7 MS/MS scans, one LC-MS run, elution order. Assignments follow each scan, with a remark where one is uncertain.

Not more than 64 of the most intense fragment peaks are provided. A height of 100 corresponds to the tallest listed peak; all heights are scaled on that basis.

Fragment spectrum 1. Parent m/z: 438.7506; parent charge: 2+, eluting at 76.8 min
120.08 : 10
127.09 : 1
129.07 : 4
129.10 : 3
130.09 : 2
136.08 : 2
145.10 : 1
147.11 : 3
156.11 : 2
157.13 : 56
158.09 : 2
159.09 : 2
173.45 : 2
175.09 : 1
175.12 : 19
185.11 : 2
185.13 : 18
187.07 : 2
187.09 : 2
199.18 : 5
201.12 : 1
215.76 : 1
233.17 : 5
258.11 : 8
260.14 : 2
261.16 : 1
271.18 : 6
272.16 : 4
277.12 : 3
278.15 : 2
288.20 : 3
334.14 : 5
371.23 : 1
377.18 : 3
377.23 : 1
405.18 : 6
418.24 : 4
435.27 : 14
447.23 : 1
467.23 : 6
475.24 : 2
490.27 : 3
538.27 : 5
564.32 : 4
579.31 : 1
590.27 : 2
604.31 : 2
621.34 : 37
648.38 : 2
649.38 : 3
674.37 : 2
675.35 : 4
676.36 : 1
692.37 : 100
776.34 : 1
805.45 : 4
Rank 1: ALAGEFIR [very strong, 99%]
Molecular formula: C40H65N11O11
Termini: one end was not made by the enzyme
Assigned peaks: 692.37: y6 | 157.13: a2 | 621.34: y5 | 175.12: y1 | 185.13: b2 | 435.27: y3 | 120.08: imm(F) | 258.11: AGE internal | 271.18: y2-NH3 | 405.18: AGEF internal | 334.14: GEF internal | 233.17: FI-CO internal | 805.45: y7 | 418.24: y3-NH3 | 129.07: AG internal | 564.32: y4 | 675.35: y6-NH3 | 288.20: y2 | 277.12: EF internal | 158.09: y1-NH3 | 187.07: GE internal | 674.37: y6-H2O | 604.31: y5-NH3 | 261.16: FI internal | 447.23: GEFI internal

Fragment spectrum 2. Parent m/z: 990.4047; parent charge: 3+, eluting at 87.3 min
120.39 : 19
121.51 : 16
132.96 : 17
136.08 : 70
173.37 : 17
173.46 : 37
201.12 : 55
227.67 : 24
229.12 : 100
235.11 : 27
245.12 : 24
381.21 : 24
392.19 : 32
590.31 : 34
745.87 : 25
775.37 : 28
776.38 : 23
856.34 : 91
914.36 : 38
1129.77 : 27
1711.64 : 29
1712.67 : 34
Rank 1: VEYAYSDNSLDPDDEDSDYHQEAYK as its M+1 isotope [weak, 60%]
Assigned peaks: 229.12: b2 | 856.34: y14^2+ | 136.08: imm(Y) | 201.12: a2 | 392.19: b3 | 1711.64: y14 | 775.37: y6 | 235.11: YA internal | 381.21: y3

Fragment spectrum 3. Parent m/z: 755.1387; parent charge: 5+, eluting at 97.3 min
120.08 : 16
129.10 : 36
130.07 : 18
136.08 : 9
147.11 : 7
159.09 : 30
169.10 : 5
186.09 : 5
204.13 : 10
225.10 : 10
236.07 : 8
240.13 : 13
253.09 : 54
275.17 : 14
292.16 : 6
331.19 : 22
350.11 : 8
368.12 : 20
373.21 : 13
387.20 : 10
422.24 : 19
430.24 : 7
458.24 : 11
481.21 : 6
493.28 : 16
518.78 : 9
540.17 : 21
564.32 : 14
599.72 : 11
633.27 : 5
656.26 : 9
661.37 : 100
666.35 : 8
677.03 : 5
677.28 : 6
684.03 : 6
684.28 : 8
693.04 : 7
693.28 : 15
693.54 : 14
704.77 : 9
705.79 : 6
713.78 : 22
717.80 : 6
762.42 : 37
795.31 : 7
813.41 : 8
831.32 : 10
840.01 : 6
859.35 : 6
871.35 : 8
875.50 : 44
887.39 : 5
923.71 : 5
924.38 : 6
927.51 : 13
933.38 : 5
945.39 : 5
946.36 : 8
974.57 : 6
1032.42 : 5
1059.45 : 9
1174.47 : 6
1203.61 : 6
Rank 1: ANTSGDFEKDDDAC(+57.02)KTEDSDDIHFEPVVQMPEK as its M+2 isotope [weak, 60%]
Assigned peaks: 129.10: y1-H2O | 120.08: imm(F) | 693.28: b7 | 373.21: y3 | 147.11: y1 | 1203.61: y10 | 186.09: b2

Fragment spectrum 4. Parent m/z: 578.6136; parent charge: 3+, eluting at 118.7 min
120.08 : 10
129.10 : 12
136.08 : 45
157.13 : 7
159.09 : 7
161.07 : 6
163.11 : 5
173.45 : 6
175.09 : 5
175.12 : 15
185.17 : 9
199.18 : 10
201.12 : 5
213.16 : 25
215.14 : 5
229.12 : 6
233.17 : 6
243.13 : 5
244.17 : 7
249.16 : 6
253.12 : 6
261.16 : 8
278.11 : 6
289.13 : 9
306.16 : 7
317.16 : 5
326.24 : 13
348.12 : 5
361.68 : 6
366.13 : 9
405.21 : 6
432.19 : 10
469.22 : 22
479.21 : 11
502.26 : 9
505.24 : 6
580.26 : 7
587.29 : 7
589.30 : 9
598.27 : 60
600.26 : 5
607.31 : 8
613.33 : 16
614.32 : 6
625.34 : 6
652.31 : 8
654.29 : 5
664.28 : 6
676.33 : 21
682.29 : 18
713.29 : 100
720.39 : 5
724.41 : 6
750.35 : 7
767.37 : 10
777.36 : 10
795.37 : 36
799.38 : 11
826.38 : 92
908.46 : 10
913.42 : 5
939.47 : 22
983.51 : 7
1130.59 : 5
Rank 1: (+57.02)-MKDSYLILDEYMR [moderate, 70%]
Assigned peaks: 713.29: y5 | 826.38: y6 | 598.27: y4 | 136.08: imm(Y) | 795.37: b6 | 939.47: y7 | 469.22: y3 | 682.29: b5 | 175.12: y1 | 479.21: DSYL internal | 908.46: b7 | 777.36: b6-H2O | 432.19: b3 | 767.37: a6 | 289.13: y2-NH3 | 502.26: b8-H2O^2+ | 366.13: DSY internal | 580.26: y4-H2O | 306.16: y2 | 161.07: a1 | 664.28: b5-H2O | 229.12: LD internal | 317.16: b2 | 201.12: LD-CO internal | 348.12: DSY-H2O internal | 654.29: a5

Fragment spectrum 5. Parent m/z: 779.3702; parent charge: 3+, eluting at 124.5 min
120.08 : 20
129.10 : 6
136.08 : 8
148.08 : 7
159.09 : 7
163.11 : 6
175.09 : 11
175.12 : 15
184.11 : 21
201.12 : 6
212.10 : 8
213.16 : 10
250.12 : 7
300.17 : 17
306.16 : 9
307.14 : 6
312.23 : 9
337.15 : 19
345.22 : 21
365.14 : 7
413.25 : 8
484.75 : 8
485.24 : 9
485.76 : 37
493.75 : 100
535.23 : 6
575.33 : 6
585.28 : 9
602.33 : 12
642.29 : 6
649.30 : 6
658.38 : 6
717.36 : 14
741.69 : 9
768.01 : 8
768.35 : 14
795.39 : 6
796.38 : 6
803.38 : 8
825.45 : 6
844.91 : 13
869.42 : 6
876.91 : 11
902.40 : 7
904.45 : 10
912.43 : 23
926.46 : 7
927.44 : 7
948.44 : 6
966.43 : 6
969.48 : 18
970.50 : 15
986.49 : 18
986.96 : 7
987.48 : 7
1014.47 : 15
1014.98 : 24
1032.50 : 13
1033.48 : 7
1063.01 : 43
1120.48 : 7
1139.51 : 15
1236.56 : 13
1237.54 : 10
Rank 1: NPPGFAFVEFEDP(+15.99)RDAADAVR [moderate, 70%]
Assigned peaks: 493.75: y9^2+ | 1063.01: y19^2+ | 1014.98: y18^2+ isotope | 912.43: y16^2+ | 345.22: y3 | 184.11: a2 | 120.08: imm(F) | 986.49: y9 | 969.48: y9-NH3 | 1014.47: y18^2+ | 175.12: y1 | 717.36: y7 | 602.33: y6 | 876.91: y15^2+ | 485.24: y9-NH3^2+ | 212.10: b2 | 803.38: y14^2+ | 484.75: y9-H2O^2+

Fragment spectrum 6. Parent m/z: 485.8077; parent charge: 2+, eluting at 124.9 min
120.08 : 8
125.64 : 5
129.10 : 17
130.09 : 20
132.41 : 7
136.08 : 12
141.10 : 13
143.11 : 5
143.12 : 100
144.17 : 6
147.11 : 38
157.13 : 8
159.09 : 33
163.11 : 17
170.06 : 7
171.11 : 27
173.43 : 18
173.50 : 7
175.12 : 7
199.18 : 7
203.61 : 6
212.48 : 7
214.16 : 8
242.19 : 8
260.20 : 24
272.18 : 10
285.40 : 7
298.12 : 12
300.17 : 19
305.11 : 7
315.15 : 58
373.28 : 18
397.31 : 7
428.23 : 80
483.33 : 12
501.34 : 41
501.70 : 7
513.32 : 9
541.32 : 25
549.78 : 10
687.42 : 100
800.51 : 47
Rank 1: GLLWQIIK [very strong, 99%]
Molecular formula: C48H79N11O10
Termini: one end was not made by the enzyme
Assigned peaks: 143.12: a2 | 687.42: y5 | 428.23: LWQ internal | 315.15: WQ internal | 800.51: y6 | 501.34: y4 | 147.11: y1 | 159.09: imm(W) | 171.11: b2 | 541.32: LLWQ internal | 260.20: y2 | 130.09: y1-NH3 | 300.17: LW internal | 373.28: y3 | 129.10: y1-H2O | 483.33: y4-H2O | 272.18: LW-CO internal | 242.19: y2-H2O

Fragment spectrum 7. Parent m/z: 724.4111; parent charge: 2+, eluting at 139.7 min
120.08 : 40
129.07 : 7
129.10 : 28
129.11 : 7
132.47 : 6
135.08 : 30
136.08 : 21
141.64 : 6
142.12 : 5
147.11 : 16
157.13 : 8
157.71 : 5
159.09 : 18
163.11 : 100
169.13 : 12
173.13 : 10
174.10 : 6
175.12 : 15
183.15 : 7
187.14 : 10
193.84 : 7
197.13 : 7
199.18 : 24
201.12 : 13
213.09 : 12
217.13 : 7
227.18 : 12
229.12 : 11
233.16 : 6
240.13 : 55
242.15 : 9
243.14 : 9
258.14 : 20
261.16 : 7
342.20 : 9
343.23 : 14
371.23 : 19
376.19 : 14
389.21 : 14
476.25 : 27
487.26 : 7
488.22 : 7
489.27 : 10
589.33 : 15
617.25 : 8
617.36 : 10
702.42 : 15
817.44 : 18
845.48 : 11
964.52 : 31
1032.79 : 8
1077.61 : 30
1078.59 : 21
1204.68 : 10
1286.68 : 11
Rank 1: GSLILFDILSNQK [very strong, 99%]
Molecular formula: C66H110N16O20
Termini: one end was not made by the enzyme
Assigned peaks: 240.13: b3-H2O | 120.08: imm(F) | 964.52: y8 | 1077.61: y9 | 129.10: y1-H2O | 476.25: y4 | 258.14: b3 | 371.23: b4 | 817.44: y7 | 147.11: y1 | 702.42: y6 | 589.33: y5 | 376.19: LFD internal | 389.21: y3 | 343.23: a4 | 489.27: ILFD internal | 342.20: DIL internal

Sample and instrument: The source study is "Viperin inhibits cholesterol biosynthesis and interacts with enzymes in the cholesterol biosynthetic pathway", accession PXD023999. Organism(s): Homo sapiens. Recorded for this sample: strain: HEK293T; material: cells; genotype: 3x-FLAG-viperin overexpression; treatment: anti-FLAG pull-down; extract: anti-FLAG immunoprecipitation. The protein sample was treated with trypsin for digestion. MS2 spectra: HCD, acquired on Orbitrap Fusion.